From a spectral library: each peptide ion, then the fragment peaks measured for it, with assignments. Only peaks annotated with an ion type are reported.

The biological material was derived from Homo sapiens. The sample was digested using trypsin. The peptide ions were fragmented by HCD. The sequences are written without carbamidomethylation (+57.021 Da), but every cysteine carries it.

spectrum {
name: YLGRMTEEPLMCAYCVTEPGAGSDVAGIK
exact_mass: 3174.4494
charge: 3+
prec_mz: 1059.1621
m/z | Abundance | Annotation
----- | ----- | -----
1552.682 | 19 | b13+
1460.688 | 36 | y15+
1321.640 | 64 | b11+
1300.656 | 47 | y14+
1201.611 | 236 | y13+
1190.587 | 62 | b10+
1102.978 | 18 | b18++
1100.561 | 93 | y12+
1093.963 | 16 | b18-H2O++
1082.551 | 29 | y12-H2O+
1077.511 | 13 | b9+
1053.487 | 43 | precursor-NH3+++
1038.462 | 29 | b17++
1029.446 | 35 | b17-H2O++
980.454 | 189 | b8+
971.520 | 999 | y11+
953.504 | 46 | y11-H2O+
938.902 | 36 | b15++ isotope
938.405 | 19 | b15++
874.469 | 70 | y10+
858.389 | 54 | b14++
851.411 | 92 | b7+
817.437 | 18 | y9+
776.857 | 97 | b13++
746.408 | 88 | y8+
741.331 | 36 | b12++
736.319 | 16 | internal PLMCAY
722.360 | 14 | b6+
689.385 | 15 | y7+
661.316 | 36 | b11++
602.353 | 11 | y6+
595.797 | 29 | b10++
539.257 | 45 | b9++
502.218 | 12 | internal PLMC
487.326 | 58 | y5+
486.264 | 231 | y11++
485.197 | 34 | internal PGAGSD
395.138 | 50 | internal CAY
388.256 | 33 | y4+
363.117 | 40 | internal MCA
361.153 | 30 | internal CVT
343.145 | 62 | internal CVT-H2O
342.183 | 12 | internal PLM
324.102 | 42 | internal YC
317.219 | 45 | y3+
260.107 | 18 | internal CV
232.112 | 34 | internal CV-CO
232.077 | 12 | internal CA
231.098 | 13 | internal TE
211.145 | 34 | internal PL
201.125 | 14 | internal VT
183.150 | 31 | internal PL-CO
147.113 | 40 | y1+
136.076 | 54 | Y immonium
133.043 | 46 | C(cam) immonium
130.087 | 14 | y1-NH3+
104.054 | 33 | M immonium
}
Certainty: secure, 99%

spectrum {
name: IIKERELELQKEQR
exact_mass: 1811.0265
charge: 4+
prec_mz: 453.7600
m/z | Abundance | Annotation
----- | ----- | -----
1026.561 | 105 | y8-NH3+
1011.588 | 161 | b8+
930.495 | 55 | y7+
801.461 | 208 | y6+
793.437 | 270 | y12++
784.926 | 136 | y12-NH3++
729.391 | 265 | y11++
720.884 | 151 | y11-NH3++
720.380 | 67 | y11-H2O++
688.376 | 438 | y5+
671.351 | 359 | y5-NH3+
670.369 | 112 | y5-H2O+
664.868 | 73 | y10++
566.989 | 186 | y13+++
560.317 | 999 | y4+
543.292 | 116 | y4-NH3+
529.296 | 409 | y12+++
528.280 | 64 | internal EREL
513.782 | 79 | y8-NH3++
432.221 | 699 | y3+
415.195 | 64 | y3-NH3+
414.210 | 139 | y3-H2O+
401.233 | 92 | y6++
336.179 | 172 | y5-NH3++
335.687 | 171 | y5-H2O++
303.179 | 999 | y2+
286.152 | 148 | y2-NH3+
285.167 | 62 | y2-H2O+
280.663 | 130 | y4++
272.149 | 61 | y4-NH3++
242.151 | 79 | internal LQ
227.176 | 86 | b2+
199.181 | 823 | a2+
175.120 | 536 | y1+
158.093 | 121 | y1-NH3+
157.109 | 66 | y1-H2O+
112.088 | 95 | R-NH3 immonium
102.056 | 204 | E immonium
101.072 | 252 | Q immonium
}
Certainty: probable, 90%

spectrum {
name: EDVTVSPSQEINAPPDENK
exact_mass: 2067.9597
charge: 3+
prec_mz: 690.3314
m/z | Abundance | Annotation
----- | ----- | -----
1072.481 | 49 | b10+
997.497 | 50 | y9+
884.415 | 326 | y8+
867.380 | 47 | y8-NH3+
770.370 | 237 | y7+
763.859 | 53 | y14++ isotope
763.355 | 36 | y14++
699.334 | 999 | y6+
681.326 | 146 | y6-H2O+
669.324 | 56 | internal PSQEIN
631.286 | 32 | b6+
613.281 | 101 | b6-H2O+
602.284 | 161 | y5+
555.283 | 57 | internal PSQEI
544.266 | 48 | b5+
526.251 | 153 | b5-H2O+
505.230 | 34 | y4+
445.194 | 95 | b4+
442.194 | 153 | internal PSQE
439.181 | 35 | internal PPDE
427.184 | 256 | b4-H2O+
372.188 | 25 | y3-H2O+
350.172 | 258 | y6++
344.147 | 98 | b3+
326.136 | 43 | b3-H2O+
313.152 | 102 | internal PSQ
301.643 | 27 | y5++
261.157 | 55 | y2+
245.078 | 245 | b2+
228.135 | 39 | internal IN
227.067 | 98 | b2-H2O+
217.083 | 32 | a2+
201.124 | 102 | internal VT
187.109 | 47 | internal VS
186.088 | 32 | internal NA
185.093 | 36 | internal SP
183.114 | 88 | internal VT-H2O
173.129 | 46 | internal VT-CO
158.093 | 36 | internal NA-CO
157.098 | 30 | internal SP-CO
147.114 | 206 | y1+
130.087 | 101 | y1-NH3+
129.103 | 201 | y1-H2O+
102.056 | 151 | a1+
101.072 | 101 | Q immonium
}
Certainty: secure, 99%

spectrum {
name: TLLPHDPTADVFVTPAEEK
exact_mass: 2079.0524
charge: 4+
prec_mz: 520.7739
m/z | Abundance | Annotation
----- | ----- | -----
1160.598 | 99 | b11+
1061.528 | 180 | b10+
920.479 | 29 | y8+
773.405 | 80 | y7+
755.392 | 15 | y7-H2O+
677.361 | 36 | b6+
674.342 | 192 | y6+
573.291 | 388 | y5+
531.270 | 124 | b10++
476.236 | 61 | y4+
451.736 | 30 | y8-H2O++
427.186 | 52 | internal PAEE
405.201 | 30 | y3+
399.189 | 30 | internal TPAE
387.191 | 57 | y3-H2O+
350.147 | 59 | internal PHD
337.673 | 41 | y6++
328.225 | 44 | b3+
298.142 | 81 | internal PAE
287.149 | 147 | y5++
276.156 | 86 | y2+
259.094 | 14 | internal EE
258.145 | 49 | y2-H2O+
253.094 | 15 | internal HD
215.140 | 204 | b2+
201.125 | 79 | internal VT
201.088 | 25 | internal AE
199.109 | 13 | internal PT
187.145 | 275 | a2+
187.073 | 14 | internal AD
183.114 | 13 | internal VT-H2O
181.098 | 16 | internal PT-H2O
173.129 | 47 | internal VT-CO
171.114 | 29 | internal PT-CO
169.098 | 48 | internal PA
159.077 | 29 | internal AD-CO
147.114 | 128 | y1+
141.103 | 30 | internal PA-CO
130.087 | 62 | y1-NH3+
129.103 | 127 | y1-H2O+
120.082 | 999 | F immonium
110.072 | 102 | H immonium
102.056 | 80 | E immonium
}
Certainty: secure, 99%